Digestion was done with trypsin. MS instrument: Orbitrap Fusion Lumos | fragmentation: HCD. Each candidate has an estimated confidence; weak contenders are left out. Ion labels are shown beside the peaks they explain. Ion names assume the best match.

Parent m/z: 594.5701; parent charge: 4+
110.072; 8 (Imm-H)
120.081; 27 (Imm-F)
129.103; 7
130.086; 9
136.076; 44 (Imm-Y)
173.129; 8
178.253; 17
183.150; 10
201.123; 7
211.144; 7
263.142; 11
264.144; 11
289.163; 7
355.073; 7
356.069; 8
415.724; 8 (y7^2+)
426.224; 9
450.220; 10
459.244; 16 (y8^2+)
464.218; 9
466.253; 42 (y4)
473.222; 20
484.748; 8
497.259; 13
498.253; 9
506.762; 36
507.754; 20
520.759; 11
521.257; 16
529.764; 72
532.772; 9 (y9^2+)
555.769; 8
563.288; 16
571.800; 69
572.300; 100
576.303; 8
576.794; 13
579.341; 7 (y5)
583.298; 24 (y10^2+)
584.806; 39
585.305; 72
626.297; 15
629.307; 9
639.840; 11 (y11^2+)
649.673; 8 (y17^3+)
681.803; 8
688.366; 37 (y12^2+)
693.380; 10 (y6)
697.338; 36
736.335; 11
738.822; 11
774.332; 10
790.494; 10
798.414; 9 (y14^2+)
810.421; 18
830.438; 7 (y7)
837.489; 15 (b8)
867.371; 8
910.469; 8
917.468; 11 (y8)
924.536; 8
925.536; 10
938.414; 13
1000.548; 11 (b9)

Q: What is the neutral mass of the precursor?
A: It is 2374.251 Da, since (m/z − 1.00728) × 4 gives that value.

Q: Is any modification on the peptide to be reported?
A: Nope.

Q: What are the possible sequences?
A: TTILHTLGYPLTFSHNIPHGR
Est. probability: 0.99
Probable second peptide in the scan: QENRPAGMAYFDNALAEAHGGR [z=4] - 289.163 [y3], 426.224 [y4], 497.259 [y5], 697.338 [y7], 810.421 [y8]